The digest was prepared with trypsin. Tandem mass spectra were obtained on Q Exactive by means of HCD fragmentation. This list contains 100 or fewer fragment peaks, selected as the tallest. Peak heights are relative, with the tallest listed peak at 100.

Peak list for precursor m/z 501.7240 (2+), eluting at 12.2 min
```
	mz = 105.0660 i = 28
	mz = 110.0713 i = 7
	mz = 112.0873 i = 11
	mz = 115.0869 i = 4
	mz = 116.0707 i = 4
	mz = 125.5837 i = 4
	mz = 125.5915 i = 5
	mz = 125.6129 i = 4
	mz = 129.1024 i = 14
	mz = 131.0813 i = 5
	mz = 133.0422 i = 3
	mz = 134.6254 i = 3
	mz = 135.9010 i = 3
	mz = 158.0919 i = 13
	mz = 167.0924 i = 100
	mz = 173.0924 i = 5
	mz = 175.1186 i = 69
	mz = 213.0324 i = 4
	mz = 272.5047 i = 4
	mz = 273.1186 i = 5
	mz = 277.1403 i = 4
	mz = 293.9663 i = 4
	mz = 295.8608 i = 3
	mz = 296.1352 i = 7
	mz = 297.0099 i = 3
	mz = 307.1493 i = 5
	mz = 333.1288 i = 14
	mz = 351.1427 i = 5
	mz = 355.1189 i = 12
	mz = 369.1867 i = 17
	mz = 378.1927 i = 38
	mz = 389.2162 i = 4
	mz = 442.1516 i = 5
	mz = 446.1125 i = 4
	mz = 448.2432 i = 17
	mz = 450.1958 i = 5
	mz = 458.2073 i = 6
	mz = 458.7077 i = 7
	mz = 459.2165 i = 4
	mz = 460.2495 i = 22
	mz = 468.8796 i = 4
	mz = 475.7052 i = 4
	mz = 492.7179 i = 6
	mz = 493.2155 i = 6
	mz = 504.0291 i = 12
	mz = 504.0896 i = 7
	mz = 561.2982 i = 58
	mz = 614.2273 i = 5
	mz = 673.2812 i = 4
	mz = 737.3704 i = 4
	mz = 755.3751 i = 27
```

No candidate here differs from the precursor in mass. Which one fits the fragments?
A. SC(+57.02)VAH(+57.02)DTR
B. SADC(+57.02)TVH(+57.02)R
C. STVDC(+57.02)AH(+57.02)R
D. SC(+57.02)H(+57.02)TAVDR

The answer is SC(+57.02)H(+57.02)TAVDR, option D. Compare the matched b and y ions: 4 for A, 2 for B, 2 for C and 9 for D.

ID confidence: fairly confident
Fragment matches: 175.12 = y1; 389.22 = y3; 460.25 = y4; 561.30 = y5; 755.38 = y6; 378.19 = y6++; 458.21 = y7++; 442.15 = b3; 614.23 = b5; 158.09 = y1-NH3; 273.12 = y2-NH3; 737.37 = y6-H2O; 369.19 = y6-H2O++; 492.72 = prec-H2O++; 493.22 = prec-NH3++; 173.09 = TA internal; 296.14 = H(+57.02)T internal; 355.12 = C(+57.02)H(+57.02) internal; 110.07 = H immonium; 112.09 = R-NH3 immonium; 133.04 = C(cam) immonium